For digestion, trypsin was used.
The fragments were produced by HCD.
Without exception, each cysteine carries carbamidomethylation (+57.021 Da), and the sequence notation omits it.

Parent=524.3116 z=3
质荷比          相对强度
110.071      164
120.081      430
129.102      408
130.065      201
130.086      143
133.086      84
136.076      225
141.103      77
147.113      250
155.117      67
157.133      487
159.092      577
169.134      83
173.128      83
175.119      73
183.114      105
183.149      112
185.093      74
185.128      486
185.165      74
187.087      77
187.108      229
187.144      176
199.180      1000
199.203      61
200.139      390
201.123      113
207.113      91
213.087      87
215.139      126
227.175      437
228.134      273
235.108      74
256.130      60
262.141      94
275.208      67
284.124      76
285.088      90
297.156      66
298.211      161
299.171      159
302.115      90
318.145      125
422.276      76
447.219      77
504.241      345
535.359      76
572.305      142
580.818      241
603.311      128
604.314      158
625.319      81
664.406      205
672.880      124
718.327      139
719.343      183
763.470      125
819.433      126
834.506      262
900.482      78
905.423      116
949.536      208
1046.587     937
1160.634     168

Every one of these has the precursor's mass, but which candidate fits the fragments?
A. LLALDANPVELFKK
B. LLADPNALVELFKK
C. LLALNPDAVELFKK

C = LLALNPDAVELFKK. Totals of matched b and y ions: 11 for A, 9 for B and 14 for C.

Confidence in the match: almost certain, 99%
Fragment matches:
y1 147.113
y2 275.208
y3 422.276
y4 535.359
y5 664.406
y6 763.470
y7 834.506
y8 949.536
y9 1046.587
y10 1160.634
y10++ 580.818
y12++ 672.880
b2 227.175
b3 298.211
y1-H2O 129.102
y1-NH3 130.086
y10-NH3++ 572.305
a2 199.180
internal LA-CO 157.133
internal PD-CO 185.093
internal LA 185.128
internal LN-CO 200.139
internal PD 213.087
internal LN 228.134
internal PDA 284.124
internal ALN 299.171
internal PDAVEL 625.319
imm(F) 120.081